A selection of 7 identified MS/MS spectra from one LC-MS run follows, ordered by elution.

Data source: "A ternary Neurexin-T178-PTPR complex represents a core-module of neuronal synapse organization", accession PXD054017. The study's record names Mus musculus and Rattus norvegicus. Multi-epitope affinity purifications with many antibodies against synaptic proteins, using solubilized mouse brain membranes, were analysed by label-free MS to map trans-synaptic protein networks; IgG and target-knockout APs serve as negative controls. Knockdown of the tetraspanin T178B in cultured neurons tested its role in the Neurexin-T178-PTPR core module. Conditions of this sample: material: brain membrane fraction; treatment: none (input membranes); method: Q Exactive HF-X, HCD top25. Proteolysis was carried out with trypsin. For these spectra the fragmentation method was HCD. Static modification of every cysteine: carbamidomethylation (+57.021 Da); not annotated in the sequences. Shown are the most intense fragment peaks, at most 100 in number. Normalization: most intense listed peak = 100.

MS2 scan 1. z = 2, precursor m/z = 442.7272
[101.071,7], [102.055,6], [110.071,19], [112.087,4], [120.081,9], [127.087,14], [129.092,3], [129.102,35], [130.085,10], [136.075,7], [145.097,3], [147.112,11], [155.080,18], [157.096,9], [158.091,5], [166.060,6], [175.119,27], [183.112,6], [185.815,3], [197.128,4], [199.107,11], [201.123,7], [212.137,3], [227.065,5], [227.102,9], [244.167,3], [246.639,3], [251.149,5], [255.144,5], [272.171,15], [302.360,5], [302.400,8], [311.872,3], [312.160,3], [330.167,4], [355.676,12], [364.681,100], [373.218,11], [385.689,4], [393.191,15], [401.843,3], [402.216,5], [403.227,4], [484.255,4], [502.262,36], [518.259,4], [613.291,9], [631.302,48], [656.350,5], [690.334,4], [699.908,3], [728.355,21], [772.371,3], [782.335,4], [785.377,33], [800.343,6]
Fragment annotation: y1 +R 175.119; y2 +P 272.171; y3 +T 373.218; y4 +E 502.262; y5 +E 631.302; y6 +P 728.355; y6++ 364.681; y7 +G 785.377; y7++ 393.191; b2 +VG 157.096; y1-NH3 158.091; y2-NH3 255.144; y4-H2O 484.255; y6-H2O++ 355.676; a2 129.102; int GP-CO 127.087; int GP 155.080; int TP 199.107; int PE 227.102; immonium E 102.055; immonium R-NH3 112.087
Leading candidate: VGPEETPR - almost certain
PTMs: none | Monoisotopic mass: 883.4399 Da | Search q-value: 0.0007

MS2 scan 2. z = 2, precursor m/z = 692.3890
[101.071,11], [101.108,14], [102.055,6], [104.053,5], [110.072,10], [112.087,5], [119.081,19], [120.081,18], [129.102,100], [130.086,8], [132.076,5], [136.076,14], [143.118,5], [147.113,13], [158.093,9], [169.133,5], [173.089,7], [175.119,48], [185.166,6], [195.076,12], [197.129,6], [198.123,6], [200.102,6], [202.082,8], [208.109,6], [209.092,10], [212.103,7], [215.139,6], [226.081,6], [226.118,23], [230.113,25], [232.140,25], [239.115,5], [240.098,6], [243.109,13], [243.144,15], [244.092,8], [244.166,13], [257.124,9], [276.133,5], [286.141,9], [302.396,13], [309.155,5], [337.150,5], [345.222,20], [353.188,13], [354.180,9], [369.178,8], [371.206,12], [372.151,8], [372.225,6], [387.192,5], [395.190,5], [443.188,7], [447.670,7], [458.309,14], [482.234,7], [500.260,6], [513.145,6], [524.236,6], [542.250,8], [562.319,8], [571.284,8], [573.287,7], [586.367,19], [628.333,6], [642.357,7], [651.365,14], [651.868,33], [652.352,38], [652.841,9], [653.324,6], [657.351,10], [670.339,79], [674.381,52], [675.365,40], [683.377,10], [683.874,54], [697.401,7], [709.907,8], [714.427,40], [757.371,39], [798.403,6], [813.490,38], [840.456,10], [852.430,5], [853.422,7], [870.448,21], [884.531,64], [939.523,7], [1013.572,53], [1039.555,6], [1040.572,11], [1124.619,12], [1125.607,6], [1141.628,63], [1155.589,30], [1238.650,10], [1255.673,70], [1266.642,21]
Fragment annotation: y1 +R 175.119; y2 +G 232.140; y3 +L 345.222; y4 +L 458.309; y5 +Q 586.367; y6 +Q 714.427; y7 +V 813.490; y8 +A 884.531; y9 +E 1013.572; y10 +Q 1141.628; y11 +N 1255.673; y11++ 628.333; b2 +KN 243.144; b3 +Q 371.206; b5 +EA 571.284; b6 +V 670.339; b7 +Q 798.403; b9 +QL 1039.555; y1-NH3 158.093; y6-NH3 697.401; y10-NH3 1124.619; y10-H2O++ 562.319; y11-NH3 1238.650; b2-NH3 226.118; b3-H2O 353.188; b3-NH3 354.180; b4-H2O 482.234; b6-H2O 652.352; b6-NH3 653.324; a1 101.108; a6 642.357; p-H2O++ 683.377; p-NH3++ 683.874; int NQ 243.109; int QQ 257.124; int NQE 372.151; int NQEA 443.188; immonium Q 101.071; immonium E 102.055; immonium R-NH3 112.087; y10-NH3 iso1 1125.607
Leading candidate: KNQEAVQQLLGR - almost certain
PTMs: none | Monoisotopic mass: 1382.7630 Da | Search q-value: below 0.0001

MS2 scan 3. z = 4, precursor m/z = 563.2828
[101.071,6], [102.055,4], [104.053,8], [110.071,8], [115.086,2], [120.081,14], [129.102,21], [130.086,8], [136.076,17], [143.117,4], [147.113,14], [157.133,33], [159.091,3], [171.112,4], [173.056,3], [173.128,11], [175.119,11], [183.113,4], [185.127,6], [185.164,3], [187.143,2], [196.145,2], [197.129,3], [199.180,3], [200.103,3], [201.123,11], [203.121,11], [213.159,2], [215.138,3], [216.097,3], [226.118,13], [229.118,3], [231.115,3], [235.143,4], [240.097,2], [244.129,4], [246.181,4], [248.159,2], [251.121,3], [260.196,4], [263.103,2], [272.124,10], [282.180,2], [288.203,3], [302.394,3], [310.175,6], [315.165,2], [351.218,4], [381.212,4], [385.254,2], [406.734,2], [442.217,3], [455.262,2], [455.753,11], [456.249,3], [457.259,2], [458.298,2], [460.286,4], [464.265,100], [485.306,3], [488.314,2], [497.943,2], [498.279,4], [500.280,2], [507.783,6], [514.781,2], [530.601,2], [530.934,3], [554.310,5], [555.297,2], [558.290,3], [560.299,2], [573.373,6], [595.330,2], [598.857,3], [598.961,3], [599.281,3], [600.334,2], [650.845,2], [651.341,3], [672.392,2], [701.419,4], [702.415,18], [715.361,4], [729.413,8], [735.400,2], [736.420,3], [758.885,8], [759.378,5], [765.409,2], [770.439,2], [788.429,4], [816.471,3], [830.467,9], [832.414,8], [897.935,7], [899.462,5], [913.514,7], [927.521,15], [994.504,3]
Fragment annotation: y1 +K 147.113; y2 +V 246.181; y4 +IE 488.314; y6 +GR 701.419; y6++ 351.218; y7 +D 816.471; y8 +P 913.514; y8++ 457.259; y12++ 650.845; y13++ +E 715.361; y14++ +S 758.885; y15++ +F 832.414; y16++ +M 897.935; y16+++ 598.961; b2 +AI 185.127; b5 +DGV 456.249; y1-H2O 129.102; y1-NH3 130.086; a2 157.133; int DGV 272.124; immonium E 102.055; immonium M 104.053; immonium F 120.081; y12++ iso1 651.341; y14++ iso1 759.378
Leading candidate: AIDGVMFSEGDKSPDGRIEVK - almost certain
PTMs: none | Monoisotopic mass: 2249.0998 Da | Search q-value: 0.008

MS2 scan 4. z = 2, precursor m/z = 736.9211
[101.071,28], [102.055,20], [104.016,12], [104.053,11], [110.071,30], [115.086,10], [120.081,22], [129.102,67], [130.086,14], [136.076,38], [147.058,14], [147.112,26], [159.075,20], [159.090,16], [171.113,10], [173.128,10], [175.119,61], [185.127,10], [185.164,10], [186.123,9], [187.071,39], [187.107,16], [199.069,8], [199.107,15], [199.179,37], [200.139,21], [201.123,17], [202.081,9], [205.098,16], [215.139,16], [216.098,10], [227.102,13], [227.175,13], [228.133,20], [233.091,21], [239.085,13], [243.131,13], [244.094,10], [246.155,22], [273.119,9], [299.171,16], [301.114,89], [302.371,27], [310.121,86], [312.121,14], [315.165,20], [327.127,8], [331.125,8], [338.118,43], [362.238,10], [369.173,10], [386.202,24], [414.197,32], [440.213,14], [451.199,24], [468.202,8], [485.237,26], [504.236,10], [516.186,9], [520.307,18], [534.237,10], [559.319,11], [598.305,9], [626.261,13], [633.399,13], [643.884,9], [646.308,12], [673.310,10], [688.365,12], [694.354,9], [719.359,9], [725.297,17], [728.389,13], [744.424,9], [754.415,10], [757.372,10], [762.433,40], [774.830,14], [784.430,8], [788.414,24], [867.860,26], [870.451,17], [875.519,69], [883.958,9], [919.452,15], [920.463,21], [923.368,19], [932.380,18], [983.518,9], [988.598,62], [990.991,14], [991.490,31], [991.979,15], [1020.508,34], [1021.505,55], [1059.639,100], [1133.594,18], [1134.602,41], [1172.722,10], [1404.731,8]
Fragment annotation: y1 +K 147.112; y3 +SK 362.238; y5 +SA 520.307; y7 +EL 762.433; y8 +L 875.519; y9 +L 988.598; y10 +A 1059.639; y11 +I 1172.722; y12++ +N 643.884; b2 +DA 187.071; b3 +N 301.114; b4 +I 414.197; b5 +A 485.237; y1-H2O 129.102; y1-NH3 130.086; y7-H2O 744.424; b5-NH3 468.202; a2 159.075; a3 273.119; a4 386.202; int ANI 299.171; immonium E 102.055
Leading candidate: DANIALLELSASKK - almost certain
PTMs: none | Monoisotopic mass: 1471.8246 Da | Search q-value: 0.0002

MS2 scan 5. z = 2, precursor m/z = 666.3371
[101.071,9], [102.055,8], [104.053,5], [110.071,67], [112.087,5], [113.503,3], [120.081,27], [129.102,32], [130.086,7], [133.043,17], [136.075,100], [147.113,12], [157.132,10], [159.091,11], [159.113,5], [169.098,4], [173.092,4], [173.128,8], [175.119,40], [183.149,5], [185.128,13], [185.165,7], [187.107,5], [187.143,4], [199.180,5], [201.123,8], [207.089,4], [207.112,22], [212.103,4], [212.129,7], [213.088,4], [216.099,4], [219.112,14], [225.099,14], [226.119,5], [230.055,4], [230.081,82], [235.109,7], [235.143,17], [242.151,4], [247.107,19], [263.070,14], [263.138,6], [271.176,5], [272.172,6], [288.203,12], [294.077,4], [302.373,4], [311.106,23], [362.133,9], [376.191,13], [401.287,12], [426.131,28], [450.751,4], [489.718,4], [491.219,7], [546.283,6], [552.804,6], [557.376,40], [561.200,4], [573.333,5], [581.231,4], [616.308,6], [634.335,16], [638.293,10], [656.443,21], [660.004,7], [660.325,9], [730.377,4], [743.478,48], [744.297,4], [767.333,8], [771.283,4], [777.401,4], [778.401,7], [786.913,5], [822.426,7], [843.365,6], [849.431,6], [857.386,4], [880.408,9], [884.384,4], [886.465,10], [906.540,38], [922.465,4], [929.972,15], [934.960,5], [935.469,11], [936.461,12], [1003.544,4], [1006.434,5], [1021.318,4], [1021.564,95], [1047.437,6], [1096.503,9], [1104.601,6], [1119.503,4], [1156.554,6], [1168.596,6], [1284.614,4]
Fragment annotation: y1 +R 175.119; y2 +L 288.203; y3 +L 401.287; y5 +GV 557.376; y6 +V 656.443; y7 +S 743.478; y8 +Y 906.540; y9 +D 1021.564; y10 +M[Oxidation] 1168.596; b2 +YM[Oxidation] 311.106; b3 +D 426.131; y2-NH3 271.176; y10-CH4SO 1104.601; b2-CH4SO 247.107; b3-CH4SO 362.133; p-CH4SO++ 634.335; immonium M 104.053; immonium R-NH3 112.087; immonium Y 136.075
Leading candidate: YM[Oxidation]DYSVGVLLR - almost certain
PTMs: oxidation on M2 | Monoisotopic mass: 1330.6591 Da | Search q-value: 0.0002
Apparently also in the isolation window: YVDEAHQYILEFDGGSR (3+), giving b2 263.138; y4 376.191; y5 491.219; y6 638.293; y7 767.333; b7 843.365; y8 880.408; b8 1006.434; b9 1119.503; y10 1156.554; y11 1284.614

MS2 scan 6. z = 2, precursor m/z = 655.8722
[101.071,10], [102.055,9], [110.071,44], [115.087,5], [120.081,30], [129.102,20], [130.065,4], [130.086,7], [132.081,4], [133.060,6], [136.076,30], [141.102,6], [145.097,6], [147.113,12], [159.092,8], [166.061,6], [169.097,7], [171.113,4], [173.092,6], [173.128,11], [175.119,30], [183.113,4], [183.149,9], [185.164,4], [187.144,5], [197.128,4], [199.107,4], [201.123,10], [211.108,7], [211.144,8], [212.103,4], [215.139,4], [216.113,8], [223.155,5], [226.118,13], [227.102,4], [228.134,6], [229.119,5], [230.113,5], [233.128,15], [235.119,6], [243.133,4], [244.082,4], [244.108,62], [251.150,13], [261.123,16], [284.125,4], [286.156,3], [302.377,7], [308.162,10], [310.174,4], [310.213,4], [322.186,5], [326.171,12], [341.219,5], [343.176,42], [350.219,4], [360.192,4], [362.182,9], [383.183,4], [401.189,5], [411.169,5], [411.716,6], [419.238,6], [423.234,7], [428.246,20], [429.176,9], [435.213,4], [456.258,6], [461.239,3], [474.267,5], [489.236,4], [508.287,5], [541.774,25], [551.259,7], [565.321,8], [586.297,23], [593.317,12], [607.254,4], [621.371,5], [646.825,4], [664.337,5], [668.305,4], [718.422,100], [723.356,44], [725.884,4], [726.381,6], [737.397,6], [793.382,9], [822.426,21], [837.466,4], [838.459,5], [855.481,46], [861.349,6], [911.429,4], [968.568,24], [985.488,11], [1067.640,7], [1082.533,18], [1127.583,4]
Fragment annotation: y1 +R 175.119; y4 +GLY 508.287; y5 +L 621.371; y6 +P 718.422; y7 +H 855.481; y7++ 428.246; y8 +I 968.568; y9 +V 1067.640; b2 +GW 244.108; b3 +V 343.176; b4 +I 456.258; b5 +H 593.317; y7-NH3 838.459; a2 216.113; a5 565.321; int LG 171.113; int PL-CO 183.149; int PL 211.144; int IH-CO 223.155; int HP 235.119; int IH 251.150; int WV 286.156; int VIH 350.219; immonium H 110.071; immonium Y 136.076; immonium W 159.092
Leading candidate: GWVIHPLGLYR - almost certain
PTMs: none | Monoisotopic mass: 1309.7295 Da | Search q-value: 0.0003

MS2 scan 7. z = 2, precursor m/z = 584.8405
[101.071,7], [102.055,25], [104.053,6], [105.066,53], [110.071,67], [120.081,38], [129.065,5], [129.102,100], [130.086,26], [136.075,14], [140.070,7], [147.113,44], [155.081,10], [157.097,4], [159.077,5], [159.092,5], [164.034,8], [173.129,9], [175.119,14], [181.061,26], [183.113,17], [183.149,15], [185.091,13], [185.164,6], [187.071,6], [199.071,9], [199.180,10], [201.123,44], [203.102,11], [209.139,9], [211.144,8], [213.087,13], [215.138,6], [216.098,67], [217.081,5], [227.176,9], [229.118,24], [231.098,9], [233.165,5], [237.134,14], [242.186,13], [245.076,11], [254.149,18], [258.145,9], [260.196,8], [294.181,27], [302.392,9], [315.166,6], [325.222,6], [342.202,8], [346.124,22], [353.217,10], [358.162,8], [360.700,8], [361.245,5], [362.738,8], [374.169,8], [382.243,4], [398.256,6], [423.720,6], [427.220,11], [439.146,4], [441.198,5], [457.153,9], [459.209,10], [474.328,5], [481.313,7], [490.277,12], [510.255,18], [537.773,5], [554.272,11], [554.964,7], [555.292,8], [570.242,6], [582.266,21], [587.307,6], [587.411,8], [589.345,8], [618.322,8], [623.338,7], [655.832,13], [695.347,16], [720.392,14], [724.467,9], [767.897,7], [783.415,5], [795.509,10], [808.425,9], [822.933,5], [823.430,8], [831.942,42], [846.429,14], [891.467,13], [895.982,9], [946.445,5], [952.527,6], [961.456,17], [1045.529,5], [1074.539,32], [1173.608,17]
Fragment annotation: y1 +K 147.113; y2 +L 260.196; y3 +T 361.245; y4 +L 474.328; y5 +I 587.411; y6 +H 724.467; y6++ 362.738; y7 +A 795.509; y7++ 398.256; b3 +[Gln->pyro-Glu]-QYV 374.169; b5 +AH 582.266; b6 +I 695.347; b7 +L 808.425; y1-H2O 129.102; y1-NH3 130.086; y2-H2O 242.186; b8-H2O 891.467; a5 554.272; immonium Q 101.071; immonium H 110.071; immonium Y 136.075
Leading candidate: [Gln->pyro-Glu]-QYVAHILTLK - almost certain
PTMs: cyclisation to pyroglutamate on the N-terminus | Monoisotopic mass: 1167.6652 Da | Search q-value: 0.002